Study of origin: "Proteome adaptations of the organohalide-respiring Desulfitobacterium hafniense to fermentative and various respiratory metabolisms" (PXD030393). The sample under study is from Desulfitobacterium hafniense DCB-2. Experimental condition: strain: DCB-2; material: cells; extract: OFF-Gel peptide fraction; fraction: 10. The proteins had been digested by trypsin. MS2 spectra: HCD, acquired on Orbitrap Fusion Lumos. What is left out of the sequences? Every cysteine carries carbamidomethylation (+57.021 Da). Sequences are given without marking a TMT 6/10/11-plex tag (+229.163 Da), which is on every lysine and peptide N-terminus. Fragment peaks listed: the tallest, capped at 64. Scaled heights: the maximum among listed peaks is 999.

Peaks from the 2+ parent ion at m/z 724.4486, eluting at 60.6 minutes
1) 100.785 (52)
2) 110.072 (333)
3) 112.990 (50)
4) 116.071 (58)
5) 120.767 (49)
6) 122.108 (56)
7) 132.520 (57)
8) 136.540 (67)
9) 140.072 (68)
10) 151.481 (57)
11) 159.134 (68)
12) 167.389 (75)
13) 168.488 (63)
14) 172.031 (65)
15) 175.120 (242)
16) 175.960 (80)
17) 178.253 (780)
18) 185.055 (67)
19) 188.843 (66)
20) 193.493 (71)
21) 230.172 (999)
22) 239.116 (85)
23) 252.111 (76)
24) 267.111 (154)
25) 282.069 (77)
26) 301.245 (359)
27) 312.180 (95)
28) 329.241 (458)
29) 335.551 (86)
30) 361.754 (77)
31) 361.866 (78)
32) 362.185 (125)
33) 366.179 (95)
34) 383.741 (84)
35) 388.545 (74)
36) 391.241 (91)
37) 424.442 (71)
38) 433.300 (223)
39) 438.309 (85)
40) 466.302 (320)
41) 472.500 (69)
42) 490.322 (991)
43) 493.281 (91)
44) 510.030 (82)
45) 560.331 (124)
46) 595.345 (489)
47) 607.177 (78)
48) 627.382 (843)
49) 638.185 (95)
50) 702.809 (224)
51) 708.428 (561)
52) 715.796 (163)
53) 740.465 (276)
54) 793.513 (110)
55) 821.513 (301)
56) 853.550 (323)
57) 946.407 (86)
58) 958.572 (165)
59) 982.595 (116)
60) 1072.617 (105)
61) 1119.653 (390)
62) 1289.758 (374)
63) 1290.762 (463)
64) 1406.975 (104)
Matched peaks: immonium H at 110.072, intact tag at 230.172, HE-CO internal at 239.116, HGG internal at 252.111, HE internal at 267.111, a1 at 301.245, b1 at 329.241, y2 at 433.300, a2 at 438.309, b2 at 466.302, y3 at 490.322, HELI internal at 493.281, y8++ at 560.331, b3 at 595.345, y4 at 627.382, b4 at 708.428, y5 at 740.465, a5 at 793.513, b5 at 821.513, y6 at 853.550, b6 at 958.572, y7 at 982.595, b8 at 1072.617, y8 at 1119.653
Match: VHELIHGGK, high
Modifications: only the fixed ones; Elemental formula: C60[13C]8H112N16[15N]2O16; Theoretical neutral mass: 1446.8713 Da; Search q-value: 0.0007; Taxon: Desulfitobacterium hafniense; Precursor neutral mass: 1446.883 Da